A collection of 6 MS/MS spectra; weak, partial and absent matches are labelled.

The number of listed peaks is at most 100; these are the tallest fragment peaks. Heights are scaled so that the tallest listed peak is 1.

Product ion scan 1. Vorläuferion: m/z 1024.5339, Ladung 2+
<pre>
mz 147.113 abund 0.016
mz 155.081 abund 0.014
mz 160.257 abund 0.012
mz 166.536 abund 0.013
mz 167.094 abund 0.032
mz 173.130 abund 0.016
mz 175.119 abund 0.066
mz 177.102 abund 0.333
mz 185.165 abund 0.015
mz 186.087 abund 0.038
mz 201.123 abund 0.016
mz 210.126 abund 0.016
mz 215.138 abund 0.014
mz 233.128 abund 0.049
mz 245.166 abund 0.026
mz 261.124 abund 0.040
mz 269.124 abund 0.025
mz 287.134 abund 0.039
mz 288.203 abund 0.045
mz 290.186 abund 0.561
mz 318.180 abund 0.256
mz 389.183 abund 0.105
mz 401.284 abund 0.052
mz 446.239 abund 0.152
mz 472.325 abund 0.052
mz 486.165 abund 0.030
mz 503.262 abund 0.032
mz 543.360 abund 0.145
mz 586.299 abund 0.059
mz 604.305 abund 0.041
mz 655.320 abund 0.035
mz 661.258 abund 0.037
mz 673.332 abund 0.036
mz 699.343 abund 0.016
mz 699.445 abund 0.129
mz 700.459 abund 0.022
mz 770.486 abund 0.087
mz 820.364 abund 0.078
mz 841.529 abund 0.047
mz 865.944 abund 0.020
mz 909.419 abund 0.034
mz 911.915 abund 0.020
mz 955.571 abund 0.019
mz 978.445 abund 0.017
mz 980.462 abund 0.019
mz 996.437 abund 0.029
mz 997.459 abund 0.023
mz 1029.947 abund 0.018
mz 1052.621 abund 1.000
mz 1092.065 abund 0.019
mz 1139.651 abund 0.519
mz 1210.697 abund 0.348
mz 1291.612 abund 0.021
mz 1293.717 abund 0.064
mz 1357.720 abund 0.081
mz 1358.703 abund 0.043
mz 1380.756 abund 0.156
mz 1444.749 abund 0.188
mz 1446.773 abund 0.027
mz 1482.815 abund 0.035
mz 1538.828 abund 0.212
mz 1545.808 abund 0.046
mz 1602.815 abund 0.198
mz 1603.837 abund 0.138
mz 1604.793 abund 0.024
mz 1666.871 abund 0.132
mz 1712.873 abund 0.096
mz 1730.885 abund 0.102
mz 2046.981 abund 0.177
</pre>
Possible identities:
1) [+57.0215]-FLQGTSM[+15.9949]ASPNAAGVAALIR 0.50
Ion assignments: 175.119 [y1], 288.203 [y2], 401.284 [y3], 472.325 [y4], 543.360 [y5], 699.445 [y7], 770.486 [y8], 841.529 [y9], 955.571 [y10], 1052.621 [y11], 1139.651 [y12], 1210.697 [y13], 1357.720 [y14], 1444.749 [y15], 1545.808 [y16], 1602.815 [y17], 1730.885 [y18], 865.944 [y18²⁺], 318.180 [b2], 446.239 [b3], 503.262 [b4], 604.305 [b5], 909.419 [b8], 996.437 [b9], 1293.717 [y14-CH4SO], 1380.756 [y15-CH4SO], 1538.828 [y17-CH4SO], 1712.873 [y18-H2O], 586.299 [b5-H2O], 673.332 [b6-H2O], 820.364 [b7-H2O], 978.445 [b9-H2O], 177.102 [a1], 290.186 [a2], 186.087 [int QG], 269.124 [int QGT-H2O], 287.134 [int QGT]

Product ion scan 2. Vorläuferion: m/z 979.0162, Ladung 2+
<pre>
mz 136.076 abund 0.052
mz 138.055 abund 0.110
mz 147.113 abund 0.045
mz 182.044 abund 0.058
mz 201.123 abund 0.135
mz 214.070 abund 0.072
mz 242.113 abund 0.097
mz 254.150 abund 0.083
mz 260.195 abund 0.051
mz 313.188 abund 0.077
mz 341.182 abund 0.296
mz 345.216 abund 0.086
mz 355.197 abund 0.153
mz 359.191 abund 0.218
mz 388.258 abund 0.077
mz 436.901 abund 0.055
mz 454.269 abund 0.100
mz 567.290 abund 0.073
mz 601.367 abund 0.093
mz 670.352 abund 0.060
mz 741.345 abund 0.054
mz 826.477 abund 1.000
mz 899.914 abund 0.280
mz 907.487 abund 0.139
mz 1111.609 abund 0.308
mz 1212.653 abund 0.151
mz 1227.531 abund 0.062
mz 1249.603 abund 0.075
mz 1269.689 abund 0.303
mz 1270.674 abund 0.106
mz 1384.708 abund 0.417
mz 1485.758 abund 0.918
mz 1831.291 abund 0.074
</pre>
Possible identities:
1) VTGTITDGTGS[+27.9949]LPGANVQIK 0.85
Explained intensity: 71% | Residues the ladder does not order: V1-T2, G3-T4, G10-L12, P13-A15, N16-V17
Ion assignments: 147.113 [y1], 260.195 [y2], 388.258 [y3], 601.367 [y5], 826.477 [y8], 1111.609 [y11], 1212.653 [y12], 1269.689 [y13], 1384.708 [y14], 1485.758 [y15], 201.123 [b2], 359.191 [b4], 341.182 [b4-H2O], 454.269 [b5-H2O], 567.290 [int PGANVQ]

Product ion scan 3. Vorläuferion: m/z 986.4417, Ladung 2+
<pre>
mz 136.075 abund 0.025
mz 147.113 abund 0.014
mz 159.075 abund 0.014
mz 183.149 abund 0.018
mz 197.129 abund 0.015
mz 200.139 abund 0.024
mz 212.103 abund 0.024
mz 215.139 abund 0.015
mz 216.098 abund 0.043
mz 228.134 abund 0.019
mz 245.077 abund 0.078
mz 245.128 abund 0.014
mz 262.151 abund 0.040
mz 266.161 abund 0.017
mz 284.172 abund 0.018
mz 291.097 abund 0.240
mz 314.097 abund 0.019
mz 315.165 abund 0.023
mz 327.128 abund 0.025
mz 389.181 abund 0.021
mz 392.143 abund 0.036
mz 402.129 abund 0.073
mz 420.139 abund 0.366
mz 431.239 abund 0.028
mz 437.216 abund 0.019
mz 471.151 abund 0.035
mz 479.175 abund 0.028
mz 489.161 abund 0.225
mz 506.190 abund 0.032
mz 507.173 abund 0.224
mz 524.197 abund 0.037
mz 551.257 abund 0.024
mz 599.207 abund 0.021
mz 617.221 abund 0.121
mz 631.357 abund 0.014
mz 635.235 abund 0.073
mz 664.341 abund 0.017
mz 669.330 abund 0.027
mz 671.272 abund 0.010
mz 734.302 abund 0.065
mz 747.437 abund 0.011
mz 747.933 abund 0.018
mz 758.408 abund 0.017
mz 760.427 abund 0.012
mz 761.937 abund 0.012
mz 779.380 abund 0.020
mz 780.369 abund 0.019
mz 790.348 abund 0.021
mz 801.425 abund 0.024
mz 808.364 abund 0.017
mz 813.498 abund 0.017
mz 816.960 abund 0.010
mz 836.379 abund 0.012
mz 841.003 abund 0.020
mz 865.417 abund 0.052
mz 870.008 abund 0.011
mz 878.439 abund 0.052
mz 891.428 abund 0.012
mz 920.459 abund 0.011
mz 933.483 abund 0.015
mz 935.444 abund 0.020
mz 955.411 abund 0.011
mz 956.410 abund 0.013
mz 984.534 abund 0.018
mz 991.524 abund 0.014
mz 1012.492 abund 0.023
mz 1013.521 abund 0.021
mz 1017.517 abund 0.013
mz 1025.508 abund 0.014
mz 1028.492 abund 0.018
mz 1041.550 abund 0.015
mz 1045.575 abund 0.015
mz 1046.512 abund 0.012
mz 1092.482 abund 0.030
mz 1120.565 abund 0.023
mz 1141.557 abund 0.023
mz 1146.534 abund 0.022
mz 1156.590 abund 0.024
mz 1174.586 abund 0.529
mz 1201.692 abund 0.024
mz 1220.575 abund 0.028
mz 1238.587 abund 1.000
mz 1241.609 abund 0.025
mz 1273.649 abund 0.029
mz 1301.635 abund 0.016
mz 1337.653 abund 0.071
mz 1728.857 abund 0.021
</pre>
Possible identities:
1) [+27.9949]-FDESQVPEFSM[+15.9949]SIFHK 0.90
Explained intensity: 76% | Source protein: Dipeptidyl-peptidase-4 (SAMN05444388_101522, A0A1M5GQZ5) | Protein's organism: Flavobacterium johnsoniae | Residues the ladder does not order: F1-D2, P7-E8, S10-M11, S12-I13
Ion assignments: 147.113 [y1], 284.172 [y2], 431.239 [y3], 631.357 [y5], 865.417 [y7], 1012.492 [y8], 1238.587 [y10], 1337.653 [y11], 669.330 [y11²⁺], 291.097 [b2], 420.139 [b3], 507.173 [b4], 635.235 [b5], 734.302 [b6], 266.161 [y2-H2O], 801.425 [y7-CH4SO], 1174.586 [y10-CH4SO], 1220.575 [y10-H2O], 1273.649 [y11-CH4SO], 402.129 [b3-H2O], 489.161 [b4-H2O], 617.221 [b5-H2O], 392.143 [a3], 479.175 [a4], 197.129 [int VP], 200.139 [int QV-CO], 216.098 [int SQ], 228.134 [int QV], 245.077 [int DE], 315.165 [int SQV]

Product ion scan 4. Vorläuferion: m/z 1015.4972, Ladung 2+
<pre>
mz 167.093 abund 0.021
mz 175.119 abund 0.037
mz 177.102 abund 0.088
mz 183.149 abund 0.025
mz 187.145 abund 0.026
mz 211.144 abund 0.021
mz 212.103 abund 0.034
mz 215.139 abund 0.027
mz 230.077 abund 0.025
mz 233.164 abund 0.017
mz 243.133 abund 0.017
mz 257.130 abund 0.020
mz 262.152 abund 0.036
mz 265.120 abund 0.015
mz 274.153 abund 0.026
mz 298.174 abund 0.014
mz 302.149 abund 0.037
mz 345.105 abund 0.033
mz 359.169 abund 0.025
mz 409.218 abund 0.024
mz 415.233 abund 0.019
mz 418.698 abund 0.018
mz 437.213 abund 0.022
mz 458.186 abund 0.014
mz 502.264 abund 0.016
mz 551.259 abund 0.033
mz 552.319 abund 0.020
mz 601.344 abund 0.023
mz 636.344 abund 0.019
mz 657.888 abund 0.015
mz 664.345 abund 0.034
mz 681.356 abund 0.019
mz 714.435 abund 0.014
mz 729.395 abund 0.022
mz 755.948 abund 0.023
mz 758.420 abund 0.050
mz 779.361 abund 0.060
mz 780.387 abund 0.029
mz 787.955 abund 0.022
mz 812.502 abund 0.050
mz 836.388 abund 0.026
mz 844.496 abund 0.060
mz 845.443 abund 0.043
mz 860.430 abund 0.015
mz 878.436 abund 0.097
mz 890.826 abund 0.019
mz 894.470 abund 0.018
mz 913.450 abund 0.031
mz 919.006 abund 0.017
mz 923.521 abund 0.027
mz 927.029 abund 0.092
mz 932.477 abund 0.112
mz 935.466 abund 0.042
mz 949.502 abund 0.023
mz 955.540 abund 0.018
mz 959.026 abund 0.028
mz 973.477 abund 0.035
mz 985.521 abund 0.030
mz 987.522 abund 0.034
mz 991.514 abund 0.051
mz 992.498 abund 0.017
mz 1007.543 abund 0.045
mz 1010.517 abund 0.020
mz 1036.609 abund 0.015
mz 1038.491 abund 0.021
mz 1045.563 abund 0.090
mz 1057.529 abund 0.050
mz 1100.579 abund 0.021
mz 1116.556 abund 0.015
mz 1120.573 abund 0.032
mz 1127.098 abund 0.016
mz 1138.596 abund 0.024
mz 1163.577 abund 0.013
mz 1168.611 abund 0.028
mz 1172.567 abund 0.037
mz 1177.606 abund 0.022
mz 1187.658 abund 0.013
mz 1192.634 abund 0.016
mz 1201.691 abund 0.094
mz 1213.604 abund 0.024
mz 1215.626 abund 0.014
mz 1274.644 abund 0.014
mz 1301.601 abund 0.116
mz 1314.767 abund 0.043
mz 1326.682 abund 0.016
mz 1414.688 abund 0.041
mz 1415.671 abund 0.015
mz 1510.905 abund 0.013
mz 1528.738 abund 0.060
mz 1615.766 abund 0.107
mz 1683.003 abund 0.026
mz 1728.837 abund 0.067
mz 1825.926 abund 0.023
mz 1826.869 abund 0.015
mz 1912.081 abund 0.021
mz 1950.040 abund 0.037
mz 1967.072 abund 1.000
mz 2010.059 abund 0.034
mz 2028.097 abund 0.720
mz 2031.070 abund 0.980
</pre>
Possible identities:
1) [+57.0215]-FPISNLEDYNVETYLR 0.40
Ion assignments: 175.119 [y1], 552.319 [y4], 681.356 [y5], 894.470 [y7], 1057.529 [y8], 1172.567 [y9], 1301.601 [y10], 1414.688 [y11], 1528.738 [y12], 1615.766 [y13], 1728.837 [y14], 1825.926 [y15], 913.450 [y15²⁺], 302.149 [b2], 415.233 [b3], 502.264 [b4], 729.395 [b6], 973.477 [b8], 177.102 [a1], 274.153 [a2]

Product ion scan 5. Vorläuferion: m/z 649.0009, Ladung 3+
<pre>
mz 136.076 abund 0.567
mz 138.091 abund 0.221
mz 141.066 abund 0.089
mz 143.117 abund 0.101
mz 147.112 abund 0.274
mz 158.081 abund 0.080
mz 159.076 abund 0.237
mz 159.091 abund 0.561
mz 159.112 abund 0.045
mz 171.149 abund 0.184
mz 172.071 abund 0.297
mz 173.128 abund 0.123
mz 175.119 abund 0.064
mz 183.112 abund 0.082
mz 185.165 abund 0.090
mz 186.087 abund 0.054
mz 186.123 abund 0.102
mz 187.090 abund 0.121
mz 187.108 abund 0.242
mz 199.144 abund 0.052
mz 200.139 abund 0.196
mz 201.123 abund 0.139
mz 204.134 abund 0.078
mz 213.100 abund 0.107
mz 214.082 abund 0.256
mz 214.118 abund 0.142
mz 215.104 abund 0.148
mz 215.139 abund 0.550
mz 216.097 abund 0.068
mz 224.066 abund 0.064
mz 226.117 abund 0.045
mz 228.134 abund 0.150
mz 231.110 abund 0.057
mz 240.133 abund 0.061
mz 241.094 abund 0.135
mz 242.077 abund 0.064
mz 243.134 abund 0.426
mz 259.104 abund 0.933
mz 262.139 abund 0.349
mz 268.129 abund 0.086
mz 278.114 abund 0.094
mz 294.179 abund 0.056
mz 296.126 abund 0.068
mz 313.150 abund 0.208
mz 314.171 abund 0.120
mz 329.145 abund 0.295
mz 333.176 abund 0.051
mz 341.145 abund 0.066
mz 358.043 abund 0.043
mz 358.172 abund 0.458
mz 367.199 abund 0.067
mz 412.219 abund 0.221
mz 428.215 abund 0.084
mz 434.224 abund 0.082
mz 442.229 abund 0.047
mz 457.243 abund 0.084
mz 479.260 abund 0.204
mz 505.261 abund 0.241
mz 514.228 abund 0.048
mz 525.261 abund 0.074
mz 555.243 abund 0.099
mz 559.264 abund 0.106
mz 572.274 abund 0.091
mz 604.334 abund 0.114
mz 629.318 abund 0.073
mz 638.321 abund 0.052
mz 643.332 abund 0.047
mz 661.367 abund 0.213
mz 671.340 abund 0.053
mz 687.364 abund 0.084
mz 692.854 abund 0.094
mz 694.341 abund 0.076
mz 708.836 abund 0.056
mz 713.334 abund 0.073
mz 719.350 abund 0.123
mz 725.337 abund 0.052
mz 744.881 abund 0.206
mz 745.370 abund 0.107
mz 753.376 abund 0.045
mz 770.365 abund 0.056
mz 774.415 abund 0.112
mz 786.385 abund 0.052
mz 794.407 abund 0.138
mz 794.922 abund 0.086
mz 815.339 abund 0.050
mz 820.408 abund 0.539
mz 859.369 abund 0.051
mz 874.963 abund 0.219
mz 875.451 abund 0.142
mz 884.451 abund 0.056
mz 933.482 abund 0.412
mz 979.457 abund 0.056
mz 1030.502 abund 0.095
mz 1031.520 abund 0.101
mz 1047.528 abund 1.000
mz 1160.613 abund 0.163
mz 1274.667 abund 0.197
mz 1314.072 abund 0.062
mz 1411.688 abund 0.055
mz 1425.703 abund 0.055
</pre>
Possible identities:
1) [+57.0215]-SNVVDVNINLTDVKDDK 0.70
Ion assignments: 147.112 [y1], 262.139 [y2], 505.261 [y4], 604.334 [y5], 719.350 [y6], 820.408 [y7], 933.482 [y8], 1047.528 [y9], 1160.613 [y10], 1274.667 [y11], 687.364 [y12²⁺], 744.881 [y13²⁺], 794.407 [y14²⁺], 259.104 [b2], 358.172 [b3], 457.243 [b4], 572.274 [b5], 671.340 [b6], 1030.502 [y9-NH3], 629.318 [y11-NH3²⁺], 241.094 [b2-H2O], 242.077 [b2-NH3], 341.145 [b3-NH3], 555.243 [b5-NH3], 231.110 [a2], 643.332 [parent-NH3³⁺], 314.171 [int VVD], 329.145 [int DVN], 428.215 [int NVVD], 442.229 [int DVNI]

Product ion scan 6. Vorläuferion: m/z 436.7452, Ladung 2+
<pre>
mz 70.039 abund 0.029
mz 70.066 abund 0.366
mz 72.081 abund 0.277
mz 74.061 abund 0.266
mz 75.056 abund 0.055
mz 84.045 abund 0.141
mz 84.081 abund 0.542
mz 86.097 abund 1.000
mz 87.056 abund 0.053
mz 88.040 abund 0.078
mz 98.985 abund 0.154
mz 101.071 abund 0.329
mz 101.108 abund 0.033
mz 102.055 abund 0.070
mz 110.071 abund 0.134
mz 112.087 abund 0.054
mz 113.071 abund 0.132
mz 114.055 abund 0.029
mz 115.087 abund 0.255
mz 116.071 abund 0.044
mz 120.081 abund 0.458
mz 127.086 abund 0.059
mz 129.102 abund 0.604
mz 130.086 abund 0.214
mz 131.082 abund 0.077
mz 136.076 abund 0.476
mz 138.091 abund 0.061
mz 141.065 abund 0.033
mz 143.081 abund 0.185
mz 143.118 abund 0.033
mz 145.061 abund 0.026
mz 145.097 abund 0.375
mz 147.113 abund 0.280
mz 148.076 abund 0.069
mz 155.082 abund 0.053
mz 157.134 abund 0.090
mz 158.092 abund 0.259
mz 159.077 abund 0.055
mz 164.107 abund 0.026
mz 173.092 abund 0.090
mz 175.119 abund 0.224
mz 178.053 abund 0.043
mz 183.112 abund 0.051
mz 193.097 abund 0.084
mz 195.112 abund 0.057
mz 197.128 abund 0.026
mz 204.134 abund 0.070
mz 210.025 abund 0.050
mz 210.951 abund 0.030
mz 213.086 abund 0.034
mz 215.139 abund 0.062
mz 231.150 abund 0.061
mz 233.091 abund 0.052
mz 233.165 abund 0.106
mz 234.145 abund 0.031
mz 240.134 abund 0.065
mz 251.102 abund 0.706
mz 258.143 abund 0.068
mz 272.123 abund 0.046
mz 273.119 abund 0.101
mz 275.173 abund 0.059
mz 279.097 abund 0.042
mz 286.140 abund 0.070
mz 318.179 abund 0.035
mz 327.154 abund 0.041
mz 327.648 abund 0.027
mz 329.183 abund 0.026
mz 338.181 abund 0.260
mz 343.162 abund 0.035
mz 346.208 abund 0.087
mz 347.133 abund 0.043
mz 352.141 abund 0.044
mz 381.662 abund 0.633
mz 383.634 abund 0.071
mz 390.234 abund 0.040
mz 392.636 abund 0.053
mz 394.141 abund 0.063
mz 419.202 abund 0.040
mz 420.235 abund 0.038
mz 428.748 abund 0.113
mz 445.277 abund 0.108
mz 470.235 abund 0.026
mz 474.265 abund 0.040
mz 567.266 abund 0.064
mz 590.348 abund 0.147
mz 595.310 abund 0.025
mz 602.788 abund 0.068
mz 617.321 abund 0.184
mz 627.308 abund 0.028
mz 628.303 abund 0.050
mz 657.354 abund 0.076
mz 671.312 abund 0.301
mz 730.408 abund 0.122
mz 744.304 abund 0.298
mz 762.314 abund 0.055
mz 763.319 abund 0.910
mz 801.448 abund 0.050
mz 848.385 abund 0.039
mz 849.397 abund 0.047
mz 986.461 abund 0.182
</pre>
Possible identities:
1) AALD[+57.0215]VAQK 0.75
Ion assignments: 147.113 [y1], 275.173 [y2], 346.208 [y3], 445.277 [y4], 617.321 [y5], 730.408 [y6], 801.448 [y7], 143.081 [b2], 129.102 [y1-H2O], 130.086 [y1-NH3], 258.143 [y2-NH3], 329.183 [y3-NH3], 115.087 [a2], 343.162 [int D[+57.0215]VA], 72.081 [Imm-V], 84.045 [Imm-Q-NH3], 84.081 [Imm-K-NH3], 86.097 [Imm-L/I], 101.071 [Imm-Q], 101.108 [Imm-K]

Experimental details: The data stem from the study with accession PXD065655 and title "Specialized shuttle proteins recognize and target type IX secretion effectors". The sample analysed here came from Flavobacterium johnsoniae. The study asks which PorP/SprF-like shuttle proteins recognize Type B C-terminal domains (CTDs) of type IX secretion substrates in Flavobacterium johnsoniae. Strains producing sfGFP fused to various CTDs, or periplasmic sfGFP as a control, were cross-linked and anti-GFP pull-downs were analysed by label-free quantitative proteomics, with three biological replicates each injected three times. Proteins were digested with trypsin. The instrument was Q Exactive Plus. Multiply charged fragments may be listed at their singly charged m/z, since the data were charge-deconvoluted.